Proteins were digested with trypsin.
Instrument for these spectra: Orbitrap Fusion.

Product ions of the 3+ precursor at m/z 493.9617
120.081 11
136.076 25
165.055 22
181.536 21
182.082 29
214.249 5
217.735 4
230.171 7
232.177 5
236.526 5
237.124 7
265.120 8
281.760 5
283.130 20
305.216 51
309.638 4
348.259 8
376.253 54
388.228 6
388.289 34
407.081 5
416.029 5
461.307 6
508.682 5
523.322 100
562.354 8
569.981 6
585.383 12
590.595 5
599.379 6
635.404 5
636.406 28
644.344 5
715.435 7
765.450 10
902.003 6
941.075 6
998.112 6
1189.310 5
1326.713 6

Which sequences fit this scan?
[TMTpro]-AFLEK[TMTpro]TY
Confidence: confident, 99%

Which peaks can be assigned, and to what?
523.32 is b2; 376.25 is b1; 305.22 is whole tag; 182.08 is y1; 636.41 is b3; 136.08 is immonium Y; 283.13 is y2; 120.08 is immonium F; 765.45 is b4; 348.26 is a1; 265.12 is y2-H2O; 562.35 is internal EK[TMTpro]; 715.44 is y3; 599.38 is b5^2

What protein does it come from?
Low molecular weight phosphotyrosine protein phosphatase (Acp1, Q9D358), residues 152 to 158.

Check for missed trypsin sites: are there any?
Number missed: 1, directly after K5.